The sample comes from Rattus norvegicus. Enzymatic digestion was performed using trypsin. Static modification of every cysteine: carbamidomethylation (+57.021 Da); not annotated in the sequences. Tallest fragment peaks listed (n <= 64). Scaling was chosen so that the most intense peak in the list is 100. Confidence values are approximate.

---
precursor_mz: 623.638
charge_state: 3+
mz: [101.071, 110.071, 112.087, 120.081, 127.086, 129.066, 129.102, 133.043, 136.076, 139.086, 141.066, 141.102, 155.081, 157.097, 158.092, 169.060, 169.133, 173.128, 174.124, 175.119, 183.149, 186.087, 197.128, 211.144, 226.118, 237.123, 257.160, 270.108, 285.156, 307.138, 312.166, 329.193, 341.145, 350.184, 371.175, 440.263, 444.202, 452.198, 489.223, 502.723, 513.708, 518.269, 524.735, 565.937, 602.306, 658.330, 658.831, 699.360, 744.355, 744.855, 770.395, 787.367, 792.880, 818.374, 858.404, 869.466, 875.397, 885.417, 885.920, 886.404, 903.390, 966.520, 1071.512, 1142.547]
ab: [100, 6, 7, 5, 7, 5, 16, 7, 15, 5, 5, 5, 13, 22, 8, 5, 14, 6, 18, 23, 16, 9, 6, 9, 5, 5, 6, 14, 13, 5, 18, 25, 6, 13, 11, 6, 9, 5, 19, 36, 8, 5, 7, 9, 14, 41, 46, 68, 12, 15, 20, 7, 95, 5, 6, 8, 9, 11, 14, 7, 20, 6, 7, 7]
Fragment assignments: 175.119: y1 +R | 329.193: y3 +PG | 489.223: y4 +C | 602.306: y5 +L | 699.360: y6 +P | 350.184: y6²⁺ | 770.395: y7 +A | 869.466: y8 +V | 966.520: y9 +P | 744.355: y16²⁺ | 792.880: y17²⁺ +P | 885.417: y19²⁺ +GQ | 157.097: b2 +VG | 285.156: b3 +Q | 903.390: b11 | 158.092: y1-NH3 | 312.166: y3-NH3 | 139.086: b2-H2O | 129.102: a2 | 257.160: a3 | 875.397: a11 | 127.086: int. PG-CO | 129.066: int. AG | 155.081: int. PG | 169.133: int. PV-CO | 183.149: int. PL-CO | 186.087: int. GQ | 197.128: int. PV | 211.144: int. PL | 226.118: int. QP | 371.175: int. PLC | 101.071: imm(Q) | 112.087: imm(R-NH3) | 133.043: imm(C(cam)) | 744.855: y16²⁺ M+1 | 885.920: y19²⁺ M+1
Best match: VGQPGDAGAAGPVAPLCPGR and a sodium ion in place of a proton (+21.982 Da), position not fixed by the fragments 90%
From protein: Alpha-2-HS-glycoprotein (Ahsg, P24090)
Residues: 327-346
Protein's organism: Rattus norvegicus
Measured neutral mass: 1867.892 Da